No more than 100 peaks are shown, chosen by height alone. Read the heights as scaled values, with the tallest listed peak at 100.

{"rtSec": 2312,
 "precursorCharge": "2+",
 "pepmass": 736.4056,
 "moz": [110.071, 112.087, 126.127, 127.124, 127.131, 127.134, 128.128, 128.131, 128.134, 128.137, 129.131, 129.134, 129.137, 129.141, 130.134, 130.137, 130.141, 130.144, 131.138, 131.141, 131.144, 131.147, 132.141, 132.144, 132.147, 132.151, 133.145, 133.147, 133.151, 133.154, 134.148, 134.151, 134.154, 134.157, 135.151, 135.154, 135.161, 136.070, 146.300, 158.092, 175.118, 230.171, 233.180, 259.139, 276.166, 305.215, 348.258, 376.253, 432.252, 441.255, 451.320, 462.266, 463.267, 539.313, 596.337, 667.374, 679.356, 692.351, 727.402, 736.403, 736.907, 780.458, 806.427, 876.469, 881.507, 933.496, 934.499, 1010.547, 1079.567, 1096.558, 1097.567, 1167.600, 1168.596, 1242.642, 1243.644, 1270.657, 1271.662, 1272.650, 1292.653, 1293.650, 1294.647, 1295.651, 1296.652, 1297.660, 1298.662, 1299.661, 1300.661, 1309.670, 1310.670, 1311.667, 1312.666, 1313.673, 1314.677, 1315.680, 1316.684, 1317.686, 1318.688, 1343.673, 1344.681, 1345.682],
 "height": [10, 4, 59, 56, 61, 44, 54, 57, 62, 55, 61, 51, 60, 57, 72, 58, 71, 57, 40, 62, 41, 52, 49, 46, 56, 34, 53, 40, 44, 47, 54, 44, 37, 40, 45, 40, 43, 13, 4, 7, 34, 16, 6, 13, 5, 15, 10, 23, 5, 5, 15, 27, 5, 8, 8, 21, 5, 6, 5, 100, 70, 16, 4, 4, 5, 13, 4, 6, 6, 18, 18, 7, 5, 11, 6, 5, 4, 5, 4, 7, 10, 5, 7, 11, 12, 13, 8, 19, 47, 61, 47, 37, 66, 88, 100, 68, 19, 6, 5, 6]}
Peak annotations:
m/z 175.118: y1
m/z 276.166: y2
m/z 462.266: y4
m/z 692.351: y6
m/z 876.469: y8
m/z 933.496: y9
m/z 1096.558: y10
m/z 376.253: b1
m/z 539.313: b2
m/z 596.337: b3
m/z 667.374: b4
m/z 780.458: b5
m/z 881.507: b6
m/z 1010.547: b7
m/z 1097.567: b8
m/z 158.092: y1-NH3
m/z 259.139: y2-NH3
m/z 1079.567: b8-H2O
m/z 348.258: a1
m/z 727.402: p-H2O^2
m/z 736.403: p^2
m/z 112.087: Imm-R-NH3
m/z 305.215: whole tag
m/z 126.127: reporter ion
m/z 127.124: reporter ion
m/z 127.131: reporter ion
m/z 127.134: reporter ion
m/z 128.128: reporter ion
m/z 128.131: reporter ion
m/z 128.134: reporter ion
m/z 128.137: reporter ion
m/z 129.131: reporter ion
m/z 129.134: reporter ion
m/z 129.137: reporter ion
m/z 129.141: reporter ion
m/z 130.134: reporter ion
m/z 130.137: reporter ion
m/z 130.141: reporter ion
m/z 130.144: reporter ion
m/z 131.138: reporter ion
m/z 131.141: reporter ion
m/z 131.144: reporter ion
m/z 131.147: reporter ion
m/z 132.141: reporter ion
m/z 132.144: reporter ion
m/z 132.147: reporter ion
m/z 132.151: reporter ion
m/z 133.145: reporter ion
m/z 133.147: reporter ion
m/z 133.151: reporter ion
m/z 133.154: reporter ion
m/z 134.148: reporter ion
m/z 134.151: reporter ion
m/z 134.154: reporter ion
m/z 134.157: reporter ion
m/z 135.151: reporter ion
m/z 135.154: reporter ion
m/z 135.161: reporter ion
m/z 463.267: y4 13C
m/z 736.907: p^2 13C
m/z 934.499: y9 13C
Leading candidate: [TMTpro]-AYGALTESVTR
Est. probability: 99%
PTMs: a TMTpro tag on the N-terminus | Calculated monoisotopic mass: 1470.8003 Da | Precursor error: -2.5 ppm | Share of listed intensity explained: 74% | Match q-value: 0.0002 | Organism: Homo sapiens | Order taken from the database: none

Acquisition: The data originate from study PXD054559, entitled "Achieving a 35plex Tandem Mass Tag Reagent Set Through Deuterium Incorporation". The sample was taken from Homo sapiens. Sample conditions: material: cells. The peptides result from digestion with trypsin. The peptide ions were fragmented by HCD.